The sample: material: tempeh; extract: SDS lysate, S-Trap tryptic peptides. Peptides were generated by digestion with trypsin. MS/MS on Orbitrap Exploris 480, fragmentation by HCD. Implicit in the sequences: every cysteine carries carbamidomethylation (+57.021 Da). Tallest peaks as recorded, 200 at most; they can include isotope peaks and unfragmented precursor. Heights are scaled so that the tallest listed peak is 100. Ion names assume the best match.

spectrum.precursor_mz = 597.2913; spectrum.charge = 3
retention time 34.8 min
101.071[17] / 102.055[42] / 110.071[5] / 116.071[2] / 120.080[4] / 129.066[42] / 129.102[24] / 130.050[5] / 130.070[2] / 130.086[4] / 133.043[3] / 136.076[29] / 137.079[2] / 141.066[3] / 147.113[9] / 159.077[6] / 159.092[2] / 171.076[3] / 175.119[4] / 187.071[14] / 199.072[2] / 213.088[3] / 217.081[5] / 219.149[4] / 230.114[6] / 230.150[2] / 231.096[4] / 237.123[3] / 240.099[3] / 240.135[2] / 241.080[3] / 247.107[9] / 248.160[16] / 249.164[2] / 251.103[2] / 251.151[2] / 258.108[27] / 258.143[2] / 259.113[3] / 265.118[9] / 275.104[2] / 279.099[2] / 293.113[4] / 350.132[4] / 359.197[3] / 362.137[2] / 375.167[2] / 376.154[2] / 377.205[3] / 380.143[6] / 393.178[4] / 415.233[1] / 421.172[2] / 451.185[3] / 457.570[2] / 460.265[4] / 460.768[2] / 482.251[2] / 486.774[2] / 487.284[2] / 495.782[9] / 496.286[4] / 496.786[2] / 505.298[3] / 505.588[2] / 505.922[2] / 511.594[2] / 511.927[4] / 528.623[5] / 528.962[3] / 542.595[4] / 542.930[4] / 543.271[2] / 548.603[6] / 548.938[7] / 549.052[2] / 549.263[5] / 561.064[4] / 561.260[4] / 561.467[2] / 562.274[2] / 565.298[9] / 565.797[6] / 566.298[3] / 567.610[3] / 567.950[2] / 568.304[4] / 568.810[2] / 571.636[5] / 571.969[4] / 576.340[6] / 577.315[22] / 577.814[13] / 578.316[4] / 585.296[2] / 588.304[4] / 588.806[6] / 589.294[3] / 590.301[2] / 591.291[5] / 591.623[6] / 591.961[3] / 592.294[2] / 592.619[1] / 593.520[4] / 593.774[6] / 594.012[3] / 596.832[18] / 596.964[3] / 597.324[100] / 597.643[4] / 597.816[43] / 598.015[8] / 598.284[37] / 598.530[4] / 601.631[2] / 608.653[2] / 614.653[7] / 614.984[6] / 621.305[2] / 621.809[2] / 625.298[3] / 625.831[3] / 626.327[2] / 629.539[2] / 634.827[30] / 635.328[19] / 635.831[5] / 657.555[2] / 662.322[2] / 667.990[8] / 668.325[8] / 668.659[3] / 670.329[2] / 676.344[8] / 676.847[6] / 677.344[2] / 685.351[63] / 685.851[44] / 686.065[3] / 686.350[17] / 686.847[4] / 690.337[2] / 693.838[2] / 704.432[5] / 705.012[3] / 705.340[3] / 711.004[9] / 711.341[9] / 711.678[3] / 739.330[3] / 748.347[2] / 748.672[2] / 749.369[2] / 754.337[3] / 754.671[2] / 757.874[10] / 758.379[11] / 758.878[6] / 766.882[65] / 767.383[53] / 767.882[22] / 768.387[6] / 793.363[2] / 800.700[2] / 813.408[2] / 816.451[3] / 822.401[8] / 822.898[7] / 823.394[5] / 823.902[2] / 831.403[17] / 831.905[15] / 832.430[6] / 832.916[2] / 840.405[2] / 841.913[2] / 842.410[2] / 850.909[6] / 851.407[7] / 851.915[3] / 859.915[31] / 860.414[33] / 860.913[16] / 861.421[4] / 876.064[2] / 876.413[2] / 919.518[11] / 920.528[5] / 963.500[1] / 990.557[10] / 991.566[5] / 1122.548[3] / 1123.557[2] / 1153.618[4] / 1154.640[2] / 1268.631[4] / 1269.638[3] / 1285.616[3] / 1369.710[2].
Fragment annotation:
- 766.882: y13 2+
- 685.351: y12 2+
- 767.383: y13 2+ M+1
- 685.851: y12 2+ M+1
- 102.055: imm(E)
- 129.066: b2
- 860.414: y15 2+ M+1
- 859.915: y15 2+
- 634.827: y11 2+
- 136.076: imm(Y)
- 258.108: b3
- 129.102: y1-H2O
- 767.882: y13 2+ M+2
- 577.315: y10 2+
- 635.328: y11 2+ M+1
- 686.350: y12 2+ M+2
- 831.403: y14 2+
- 101.071: a2
- 860.913: y15 2+ M+2
- 248.160: y2
- 831.905: y14 2+ M+1
- 187.071: int. GE
- 577.814: y10 2+ M+1
- 919.518: y8
- 758.379: y13-H2O 2+ M+1
- 990.557: y9
- 757.874: y13-H2O 2+
- 147.113: y1
- 265.118: int. YT
- 247.107: int. YT-H2O
- 495.782: y9 2+
- 822.401: y14-H2O 2+
- 676.344: y12-H2O 2+
- 822.898: y14-H2O 2+ M+1
- 851.407: y15-NH3 2+
- 230.114: a3
- 576.340: y5
- 380.143: int. YTD
- 159.077: int. AS
- 676.847: y12-H2O 2+ M+1
- 591.623: parent-H2O 3+ M+1
- 850.909: y15-H2O 2+
- 768.387: y13 2+ M+3
- 758.878: y13-H2O 2+ M+2
- 920.528: y8 M+1
- 591.291: parent-H2O 3+
- 823.394: y14-H2O 2+ M+2
- 635.831: y11 2+ M+2
- 991.566: y9 M+1
- 217.081: int. TD
- 704.432: y6
- 460.265: y8 2+
- 861.421: y15 2+ M+3
- 496.286: y9 2+ M+1
- 393.178: a4
- 130.086: y1-NH3
- 578.316: y10 2+ M+2
- 686.847: y12 2+ M+3
- 231.096: int. ET
- 568.304: y10-H2O 2+
- 350.132: int. GEY
- 1153.618: y10
- 293.113: int. EY
- 851.915: y15-NH3 2+ M+1
- 377.205: y3
- 591.961: parent-H2O 3+ M+2
- 240.099: b3-H2O
- 213.088: int. ET-H2O
- 237.123: int. YT-CO
- 141.066: int. AS-H2O
- 259.113: b3 M+1
- 451.185: int. GEYT
- 505.298: y4
- 230.150: y2-H2O
- 116.071: y2-NH3 2+
- 823.902: y14-H2O 2+ M+3
- 137.079: imm(Y) M+1
- 240.135: int. KE-H2O
- 275.104: int. EY-H2O
- 677.344: y12-H2O 2+ M+2
- 249.164: y2 M+1
- 362.137: int. YTD-H2O
- 460.768: y8 2+ M+1
- 258.143: int. KE
- 511.594: y13 3+
- 487.284: y4-H2O
- 568.810: y10-H2O 2+ M+1
- 130.070: b2 M+1
- 592.294: parent-H2O 3+ M+3
- 421.172: b4
- 279.099: int. DY
- 486.774: y9-H2O 2+
- 496.786: y9 2+ M+2
- 251.103: int. DY-CO
- 199.072: int. TD-H2O
Candidate sequences: {"AGEYTDYASQKAKETK": "99%"}
Calculated mass: 1788.8530 Da
Precursor mass error: -0.5 ppm
Intensity explained: 65%
Backbone bonds with an ion: 14 of 15
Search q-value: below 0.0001
Stretches of unproven order: S9-Q10